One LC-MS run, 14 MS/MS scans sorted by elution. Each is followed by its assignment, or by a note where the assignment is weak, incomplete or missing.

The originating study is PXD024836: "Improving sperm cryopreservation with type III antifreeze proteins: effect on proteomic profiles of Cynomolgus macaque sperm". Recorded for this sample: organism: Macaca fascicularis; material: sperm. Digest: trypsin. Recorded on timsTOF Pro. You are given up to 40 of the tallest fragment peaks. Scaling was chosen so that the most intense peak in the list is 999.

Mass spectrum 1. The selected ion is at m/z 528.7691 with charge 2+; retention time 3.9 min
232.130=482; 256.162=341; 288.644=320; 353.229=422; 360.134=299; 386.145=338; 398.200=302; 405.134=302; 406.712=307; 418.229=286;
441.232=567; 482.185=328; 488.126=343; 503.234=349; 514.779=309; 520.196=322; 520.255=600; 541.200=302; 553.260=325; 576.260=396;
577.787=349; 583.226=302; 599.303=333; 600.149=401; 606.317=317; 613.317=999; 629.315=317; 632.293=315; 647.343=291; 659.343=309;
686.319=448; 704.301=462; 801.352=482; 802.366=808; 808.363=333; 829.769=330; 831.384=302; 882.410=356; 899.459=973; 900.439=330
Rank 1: RVPQC(cam)PSGR (high)
Mass error: -5.5 ppm
Explained peaks:
b3: 353.229
int(PQC(cam)): 386.145
prec-NH3^2: 520.255
y5: 576.260
y6: 704.301
y7: 801.352
b7-NH3: 808.363
b8: 882.410
y8: 900.439

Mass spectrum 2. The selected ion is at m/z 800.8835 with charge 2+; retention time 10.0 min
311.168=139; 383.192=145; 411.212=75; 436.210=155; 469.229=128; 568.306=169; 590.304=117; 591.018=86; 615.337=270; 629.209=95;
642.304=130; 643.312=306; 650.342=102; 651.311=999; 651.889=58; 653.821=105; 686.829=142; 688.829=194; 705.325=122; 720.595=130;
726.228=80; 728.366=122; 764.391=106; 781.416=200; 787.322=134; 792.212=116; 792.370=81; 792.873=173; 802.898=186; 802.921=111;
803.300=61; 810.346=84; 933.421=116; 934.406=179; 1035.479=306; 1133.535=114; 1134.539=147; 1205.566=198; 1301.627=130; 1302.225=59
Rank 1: DLAPAVTNNDEADKK (fairly high)
Mass error: -13.5 ppm
Explained peaks:
y5: 590.304
y12-H2O^2: 642.304
b7-H2O: 650.342
y12^2: 651.311
y13^2: 686.829
y6: 705.325
b8-H2O: 764.391
prec-NH3^2: 792.370
y8: 933.421
y10: 1133.535
y10 isotope: 1134.539
y12: 1301.627

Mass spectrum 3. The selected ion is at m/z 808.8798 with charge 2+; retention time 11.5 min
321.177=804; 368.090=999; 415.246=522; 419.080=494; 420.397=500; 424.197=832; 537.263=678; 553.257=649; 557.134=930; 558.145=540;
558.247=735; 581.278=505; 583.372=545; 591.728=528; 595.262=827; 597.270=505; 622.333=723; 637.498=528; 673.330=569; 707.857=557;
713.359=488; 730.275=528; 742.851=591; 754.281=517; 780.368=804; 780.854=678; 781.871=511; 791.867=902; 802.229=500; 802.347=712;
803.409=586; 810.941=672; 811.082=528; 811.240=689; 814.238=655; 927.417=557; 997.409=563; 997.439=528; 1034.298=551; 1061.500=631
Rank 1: GGPASSHC(cam)QLTLSSSK (fairly high)
Mass error: -10.7 ppm
Explained peaks:
y3: 321.177
y6: 622.333
y14-H2O^2: 742.851
b8: 754.281
y15^2: 780.368

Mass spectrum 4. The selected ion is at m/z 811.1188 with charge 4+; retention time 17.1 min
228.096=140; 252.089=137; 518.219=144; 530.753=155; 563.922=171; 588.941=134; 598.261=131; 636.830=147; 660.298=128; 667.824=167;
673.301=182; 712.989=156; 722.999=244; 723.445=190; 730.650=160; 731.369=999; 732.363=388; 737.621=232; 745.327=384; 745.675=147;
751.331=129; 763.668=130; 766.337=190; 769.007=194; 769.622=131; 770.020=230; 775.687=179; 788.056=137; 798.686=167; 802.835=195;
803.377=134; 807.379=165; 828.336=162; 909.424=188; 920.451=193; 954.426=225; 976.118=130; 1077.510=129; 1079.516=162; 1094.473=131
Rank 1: YHSQSTQVQAHPHSTAFQESASTPETWAK (low)
Explained peaks:
y10-NH3^2: 530.753
b15^3: 563.922
y12^2: 667.824
y6: 731.369
b20^3: 751.331
y25^3: 909.424
b17^2: 954.426
y10: 1077.510

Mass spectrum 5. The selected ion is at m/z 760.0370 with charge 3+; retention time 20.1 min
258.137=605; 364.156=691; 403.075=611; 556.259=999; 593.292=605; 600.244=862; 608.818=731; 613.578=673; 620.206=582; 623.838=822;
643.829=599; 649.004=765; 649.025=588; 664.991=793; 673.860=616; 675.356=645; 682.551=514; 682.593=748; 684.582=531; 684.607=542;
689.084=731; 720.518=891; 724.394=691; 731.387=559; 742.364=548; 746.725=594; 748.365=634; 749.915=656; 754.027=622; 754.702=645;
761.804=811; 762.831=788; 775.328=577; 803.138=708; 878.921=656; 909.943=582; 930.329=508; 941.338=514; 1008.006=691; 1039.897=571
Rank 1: C(cam)SSPGVHAIKPIVTGPDEEER (low)
Explained peaks:
b13^2: 673.860
b14^2: 724.394
prec-H2O^3: 754.027

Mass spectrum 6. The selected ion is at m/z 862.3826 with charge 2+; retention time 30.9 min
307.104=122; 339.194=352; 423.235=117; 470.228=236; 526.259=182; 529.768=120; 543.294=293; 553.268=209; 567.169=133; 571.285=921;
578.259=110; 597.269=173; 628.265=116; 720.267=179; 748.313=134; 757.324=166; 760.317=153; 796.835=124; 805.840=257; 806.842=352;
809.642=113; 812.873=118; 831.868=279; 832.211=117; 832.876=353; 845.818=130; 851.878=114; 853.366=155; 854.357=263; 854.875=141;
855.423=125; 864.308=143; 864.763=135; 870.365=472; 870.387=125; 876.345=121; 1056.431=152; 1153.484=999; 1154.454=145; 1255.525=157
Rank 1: LPQMTPADSGEYVC(cam)R (fairly high)
Mass error: -11.5 ppm
Explained peaks:
b3: 339.194
a5: 543.294
b5-H2O: 553.268
b5: 571.285
y4: 597.269
y13-H2O^2: 748.313
y13^2: 757.324
y14-H2O^2: 796.835
y14^2: 805.840
prec-H2O^2: 853.366
y7: 870.365
y9: 1056.431
y10: 1153.484

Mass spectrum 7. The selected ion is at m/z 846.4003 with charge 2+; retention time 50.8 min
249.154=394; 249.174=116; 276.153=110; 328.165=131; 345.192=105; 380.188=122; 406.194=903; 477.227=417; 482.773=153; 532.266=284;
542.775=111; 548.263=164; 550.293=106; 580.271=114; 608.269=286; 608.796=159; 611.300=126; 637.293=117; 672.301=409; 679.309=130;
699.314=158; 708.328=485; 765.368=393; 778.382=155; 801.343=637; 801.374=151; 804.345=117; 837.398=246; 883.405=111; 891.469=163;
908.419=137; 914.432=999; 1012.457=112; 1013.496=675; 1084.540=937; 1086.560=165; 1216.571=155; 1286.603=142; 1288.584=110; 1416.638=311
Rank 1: YLEAMAVIEHMQEK (high)
Mass error: -11.7 ppm
Explained peaks:
a2: 249.154
y2: 276.153
int(IEH): 380.188
b3: 406.194
b4: 477.227
y9^2: 542.775
a5: 580.271
b5: 608.269
y5: 672.301
b6: 679.309
y12-H2O^2: 699.314
y12^2: 708.328
b7: 778.382
y6: 801.343
prec-H2O^2: 837.398
b8: 891.469
y7: 914.432
y8: 1013.496
y9: 1084.540
y11: 1286.603
b11: 1288.584
b12: 1416.638

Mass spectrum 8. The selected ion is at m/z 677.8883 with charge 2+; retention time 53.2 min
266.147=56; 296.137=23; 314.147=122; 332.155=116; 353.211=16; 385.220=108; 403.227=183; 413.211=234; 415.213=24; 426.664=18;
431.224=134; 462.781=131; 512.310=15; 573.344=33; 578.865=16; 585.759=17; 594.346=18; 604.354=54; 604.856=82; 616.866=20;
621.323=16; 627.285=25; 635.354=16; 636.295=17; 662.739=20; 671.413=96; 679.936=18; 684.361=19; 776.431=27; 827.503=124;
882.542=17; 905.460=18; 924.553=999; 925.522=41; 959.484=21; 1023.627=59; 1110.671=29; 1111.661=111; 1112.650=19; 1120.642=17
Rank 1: FPSVPGVVIQGVR (high)
Mass error: -10.9 ppm
Explained peaks:
b3-H2O: 314.147
b3: 332.155
a4: 403.227
b4-H2O: 413.211
b4: 431.224
y9^2: 462.781
y10^2: 512.310
y12^2: 604.354
y6: 671.413
b7: 684.361
y8: 827.503
y9: 924.553
y10: 1023.627

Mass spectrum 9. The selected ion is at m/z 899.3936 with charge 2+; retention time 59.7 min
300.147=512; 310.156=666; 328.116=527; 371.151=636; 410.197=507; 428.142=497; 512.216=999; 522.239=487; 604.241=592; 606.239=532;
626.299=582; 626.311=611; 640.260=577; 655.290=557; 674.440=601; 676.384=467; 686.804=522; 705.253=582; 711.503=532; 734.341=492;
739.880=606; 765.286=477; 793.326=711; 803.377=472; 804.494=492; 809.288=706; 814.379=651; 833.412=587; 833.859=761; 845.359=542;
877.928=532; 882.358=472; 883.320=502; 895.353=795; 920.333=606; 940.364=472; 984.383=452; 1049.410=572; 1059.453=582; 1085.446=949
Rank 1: FTDFWESATSPTQSPP (low)
Explained peaks:
y4-H2O: 410.197
y6: 626.311
y8: 814.379
b7-H2O: 895.353
b9: 1085.446

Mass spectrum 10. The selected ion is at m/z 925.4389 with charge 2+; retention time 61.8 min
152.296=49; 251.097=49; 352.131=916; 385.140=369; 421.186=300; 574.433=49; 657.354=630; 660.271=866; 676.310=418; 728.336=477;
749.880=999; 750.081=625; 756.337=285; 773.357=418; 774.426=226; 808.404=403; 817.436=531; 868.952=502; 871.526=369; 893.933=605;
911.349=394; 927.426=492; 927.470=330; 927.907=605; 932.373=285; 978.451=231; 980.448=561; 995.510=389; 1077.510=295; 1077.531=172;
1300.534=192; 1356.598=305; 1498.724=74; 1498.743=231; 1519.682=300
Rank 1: M(ox)GFPPNIVESAAENMVK (fairly high)
Mass error: -6.4 ppm
Explained peaks:
b3: 352.131
b6: 660.271
y14^2: 749.880
b7-NH3: 756.337
b7: 773.357
y9: 978.451
y10: 1077.531
y14: 1498.743

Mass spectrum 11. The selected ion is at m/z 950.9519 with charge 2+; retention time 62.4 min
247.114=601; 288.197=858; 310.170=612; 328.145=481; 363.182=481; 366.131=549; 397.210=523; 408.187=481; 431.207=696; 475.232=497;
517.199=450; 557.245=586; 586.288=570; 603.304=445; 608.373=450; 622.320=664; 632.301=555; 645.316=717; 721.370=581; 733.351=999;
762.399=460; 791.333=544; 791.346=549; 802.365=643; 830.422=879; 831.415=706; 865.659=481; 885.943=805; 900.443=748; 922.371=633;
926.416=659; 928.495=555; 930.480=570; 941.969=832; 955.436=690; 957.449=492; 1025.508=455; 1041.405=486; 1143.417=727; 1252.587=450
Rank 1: DFVSSILSVQNQGESYK (low)
Explained peaks:
y2: 310.170
y3: 397.210
b7: 762.399
b8-H2O: 831.415
b9-H2O: 930.480
prec-H2O^2: 941.969

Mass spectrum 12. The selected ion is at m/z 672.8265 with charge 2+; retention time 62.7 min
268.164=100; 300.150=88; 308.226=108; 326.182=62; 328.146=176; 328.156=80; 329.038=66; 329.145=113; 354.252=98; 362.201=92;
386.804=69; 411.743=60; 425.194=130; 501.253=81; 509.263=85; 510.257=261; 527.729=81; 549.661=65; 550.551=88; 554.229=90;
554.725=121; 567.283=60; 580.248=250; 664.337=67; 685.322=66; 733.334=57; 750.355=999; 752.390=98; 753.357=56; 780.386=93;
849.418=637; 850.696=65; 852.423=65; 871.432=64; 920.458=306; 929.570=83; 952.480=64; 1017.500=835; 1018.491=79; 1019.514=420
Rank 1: (ac)-GDIPAVGLSC(cam)WK (fairly high)
Mass error: -11.8 ppm
Explained peaks:
int(PAV): 268.164
a3: 300.150
b3: 328.146
b4: 425.194
y9^2: 509.263
y4: 580.248
y6-NH3: 733.334
y6: 750.355
y7: 849.418
b9: 852.423
y8: 920.458
y9: 1017.500

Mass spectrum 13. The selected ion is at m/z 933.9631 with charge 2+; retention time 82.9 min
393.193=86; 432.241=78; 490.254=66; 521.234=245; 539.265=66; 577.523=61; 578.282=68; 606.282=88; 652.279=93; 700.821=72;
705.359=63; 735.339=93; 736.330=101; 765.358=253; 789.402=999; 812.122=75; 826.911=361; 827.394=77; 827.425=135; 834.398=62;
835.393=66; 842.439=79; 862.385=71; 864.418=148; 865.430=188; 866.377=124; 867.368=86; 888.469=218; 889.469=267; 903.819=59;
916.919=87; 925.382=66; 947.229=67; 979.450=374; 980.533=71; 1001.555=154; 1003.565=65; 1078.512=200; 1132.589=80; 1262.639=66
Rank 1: DVPFFEMLVPTTDTVR (fairly high)
Mass error: -6.3 ppm
Explained peaks:
y4: 490.254
int(PFFE): 521.234
b5: 606.282
b6: 735.339
int(PFFEML): 765.358
y7: 789.402
y14^2: 826.911
b7: 866.377
y8: 888.469
b8: 979.450
y9: 1001.555
b9: 1078.512
y10: 1132.589

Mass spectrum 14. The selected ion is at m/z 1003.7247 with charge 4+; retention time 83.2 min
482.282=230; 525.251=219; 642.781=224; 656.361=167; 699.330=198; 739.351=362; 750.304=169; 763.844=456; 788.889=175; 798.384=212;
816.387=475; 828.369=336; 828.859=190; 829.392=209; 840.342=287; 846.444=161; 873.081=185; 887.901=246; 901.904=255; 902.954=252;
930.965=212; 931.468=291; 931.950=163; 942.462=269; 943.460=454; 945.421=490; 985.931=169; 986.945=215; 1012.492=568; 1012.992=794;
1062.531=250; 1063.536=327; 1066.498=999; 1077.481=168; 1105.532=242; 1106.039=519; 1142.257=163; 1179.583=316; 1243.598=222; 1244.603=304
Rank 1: EKADVLC(cam)PGGC(cam)PLEEFSVYGNIVYASVSSIC(cam)GAAVHR (fairly high)
Mass error: -6.7 ppm
Explained peaks:
y4: 482.282
b12^2: 642.781
b6: 656.361
b13^2: 699.330
y14^2: 739.351
b14^2: 763.844
y15^2: 788.889
b7-H2O: 798.384
b7: 816.387
b15^2: 828.369
y23^3: 829.392
b16^2: 901.904
y18^2: 930.965
y18^2 isotope: 931.468
y26^3: 942.462
b17^2: 945.421
b18-H2O^2: 985.931
y19^2: 1012.492
y19^2 isotope: 1012.992
y21^2: 1105.532
y21^2 isotope: 1106.039
y12: 1243.598
y12 isotope: 1244.603